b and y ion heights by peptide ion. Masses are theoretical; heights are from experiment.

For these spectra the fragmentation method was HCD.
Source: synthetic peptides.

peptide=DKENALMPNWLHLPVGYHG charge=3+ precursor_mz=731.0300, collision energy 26
213.098   37 [y2],
244.129   25 [b2],
373.172   25 [b3],
376.162   3 [y3],
433.183   9 [y4],
440.227   22 [y8++],
487.215   7 [b4],
496.769   4 [y9++],
532.251   2 [y5],
558.252   13 [b5],
589.809   5 [y10++],
600.279   6 [b10++],
629.304   96 [y6],
646.830   4 [y11++],
671.336   19 [b6],
695.357   91 [y12++],
725.351   100 [b12++],
742.388   34 [y7],
760.877   45 [y13++],
781.893   27 [b13++],
802.376   27 [b7],
817.419   34 [y14++],
830.419   2 [b14++],
852.938   20 [y15++],
879.447   41 [y8],
879.953   2 [b15++],
908.464   5 [b16++],
909.959   25 [y16++],
974.480   31 [y17++],
989.996   21 [b17++],
992.531   8 [y9],
1013.472   10 [b9],
1178.611   4 [y10],
1199.551   9 [b10],
1292.653   1 [y11],
1312.635   11 [b11],
1389.706   14 [y12],
1520.747   2 [y13]

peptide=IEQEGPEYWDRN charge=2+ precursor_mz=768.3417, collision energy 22
133.061   2 [y1],
243.134   35 [b2],
289.162   13 [y2],
371.193   37 [b3],
404.189   27 [y3],
490.217   3 [y7++],
500.235   37 [b4],
518.728   5 [y8++],
557.257   19 [b5],
583.249   2 [y9++],
590.268   38 [y4],
647.278   100 [y10++],
654.309   1 [b6],
702.315   18 [b11++],
711.800   19 [y11++],
753.331   25 [y5],
783.352   9 [b7],
882.374   3 [y6],
946.415   9 [b8],
979.427   44 [y7],
1036.448   70 [y8],
1132.495   6 [b9],
1165.491   30 [y9],
1247.521   3 [b10],
1293.549   16 [y10],
1422.592   3 [y11]

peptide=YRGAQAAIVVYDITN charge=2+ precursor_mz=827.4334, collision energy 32
133.061   28 [y1],
234.108   54 [y2],
359.685   14 [b7++],
416.227   30 [b8++],
465.761   35 [b9++],
515.296   8 [b10++],
576.289   5 [b5],
625.283   6 [y5],
647.326   5 [b6],
718.363   30 [b7],
761.407   5 [b14++],
831.447   71 [b8],
930.516   72 [b9],
1029.584   57 [b10],
1192.647   17 [b11],
1307.674   100 [b12],
1420.758   17 [b13]

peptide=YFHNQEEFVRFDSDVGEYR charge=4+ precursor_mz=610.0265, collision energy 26
175.119   4 [y1],
262.627   6 [y4++],
312.161   6 [y5++],
338.182   23 [y2],
410.175   8 [b6++],
448.198   5 [b3],
467.225   10 [y3],
474.696   6 [b7++],
524.246   95 [y4],
562.241   2 [b4],
622.289   2 [y10++],
623.315   15 [y5],
671.823   13 [y11++],
675.815   1 [b10++],
690.299   5 [b5],
709.656   5 [y17+++],
745.357   33 [y12++],
758.679   6 [y18+++],
806.863   8 [b12++],
809.878   22 [y13++],
819.342   4 [b6],
850.379   6 [b13++],
874.400   6 [y14++],
907.892   100 [b14++],
948.385   5 [b7],
957.426   5 [b15++]